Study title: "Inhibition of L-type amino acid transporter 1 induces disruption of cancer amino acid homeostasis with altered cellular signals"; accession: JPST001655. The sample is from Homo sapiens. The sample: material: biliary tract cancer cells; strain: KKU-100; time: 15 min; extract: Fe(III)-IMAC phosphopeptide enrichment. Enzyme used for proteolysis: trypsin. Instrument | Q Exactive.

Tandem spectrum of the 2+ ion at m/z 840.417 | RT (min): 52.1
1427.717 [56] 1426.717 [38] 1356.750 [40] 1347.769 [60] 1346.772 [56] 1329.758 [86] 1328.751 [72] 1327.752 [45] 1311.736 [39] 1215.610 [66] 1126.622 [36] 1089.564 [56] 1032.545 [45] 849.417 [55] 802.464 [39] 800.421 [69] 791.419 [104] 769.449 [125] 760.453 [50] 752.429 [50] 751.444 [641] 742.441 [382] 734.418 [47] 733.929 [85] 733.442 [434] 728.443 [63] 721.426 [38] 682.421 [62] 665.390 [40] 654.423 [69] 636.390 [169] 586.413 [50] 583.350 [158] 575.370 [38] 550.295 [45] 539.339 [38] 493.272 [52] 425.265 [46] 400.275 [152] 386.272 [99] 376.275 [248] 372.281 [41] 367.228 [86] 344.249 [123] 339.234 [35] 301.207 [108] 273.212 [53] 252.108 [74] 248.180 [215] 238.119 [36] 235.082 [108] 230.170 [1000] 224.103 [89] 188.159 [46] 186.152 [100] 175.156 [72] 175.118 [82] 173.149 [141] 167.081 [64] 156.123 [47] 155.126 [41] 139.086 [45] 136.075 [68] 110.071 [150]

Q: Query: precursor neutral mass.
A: 1678.819 Da, i.e. (m/z − 1.00728) × 2.

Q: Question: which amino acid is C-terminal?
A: It is lysine (K).

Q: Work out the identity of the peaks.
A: 376.275 [y1 +K(+229.16)]; 539.339 [y2 +Y]; 636.390 [y3 +P]; 733.442 [y4 +P]; 367.228 [y4^2]; 386.272 [b1 +(+229.16)-R]; 802.464 [y5-98]; 583.350 [b3-98]; 682.421 [b4-98]; 849.417 [b5-98]; 791.419 [p-98^2]; 136.075 [immonium Y]; 230.170 [cleaved tag]

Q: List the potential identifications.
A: (+229.16)-RQS(+79.97)VS(+79.97)PPYK(+229.16) (prob. 99%)